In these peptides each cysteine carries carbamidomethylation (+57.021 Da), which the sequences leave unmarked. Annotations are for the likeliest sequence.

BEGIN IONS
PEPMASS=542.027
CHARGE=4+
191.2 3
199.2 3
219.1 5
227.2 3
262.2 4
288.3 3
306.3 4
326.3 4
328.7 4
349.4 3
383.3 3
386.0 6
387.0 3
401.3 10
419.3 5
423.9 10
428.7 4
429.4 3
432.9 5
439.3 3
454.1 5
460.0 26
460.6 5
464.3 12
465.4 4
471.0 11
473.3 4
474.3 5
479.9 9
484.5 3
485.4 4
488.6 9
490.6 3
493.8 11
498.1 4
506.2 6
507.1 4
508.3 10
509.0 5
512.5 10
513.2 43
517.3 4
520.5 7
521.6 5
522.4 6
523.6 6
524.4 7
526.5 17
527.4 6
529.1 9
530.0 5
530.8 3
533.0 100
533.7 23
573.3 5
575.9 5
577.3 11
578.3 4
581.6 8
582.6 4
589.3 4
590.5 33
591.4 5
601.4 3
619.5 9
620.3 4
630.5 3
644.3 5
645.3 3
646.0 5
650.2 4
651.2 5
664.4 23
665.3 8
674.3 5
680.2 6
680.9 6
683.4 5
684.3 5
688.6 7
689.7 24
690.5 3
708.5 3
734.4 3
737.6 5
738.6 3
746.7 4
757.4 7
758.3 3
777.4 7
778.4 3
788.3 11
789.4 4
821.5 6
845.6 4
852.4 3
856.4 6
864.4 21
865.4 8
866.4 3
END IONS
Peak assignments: 590.5 is y10++; 460.0 is y12+++; 689.7 is y12++ or y18+++; 664.4 is b18+++; 526.5 is y9++; 788.3 is b7; 493.8 is b9++; 512.5 is y4; 573.3 is b5; 474.3 is b4; 674.3 is b6; 789.4 is b7 isotope
Putative IDs: {"VPYNVTNPTQAAHFIEAHR": "very strong"}
Formula: C97H145N29O28 | Theoretical neutral mass: 2164.0814 Da | Explained intensity: 22% | Bonds covered: 8 of 18 | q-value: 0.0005 | Protein: Carbohydrate kinase PfkB domain-containing protein (CGI_10020585, K1S0B2) | Residues: 134-152 | Organism: Magallana gigas | Observed mass: 2164.079 Da | Order taken from the database: V1-N4, P8-T9, A11-I15, E16-H18

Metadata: The sample is from Magallana gigas. Conditions of this sample: material: gill mitochondria; extract: phosphoprotein-enriched mitochondrial proteins. Protease for the digest: trypsin. Fragment masses are of low resolution, good to about 0.5 m/z.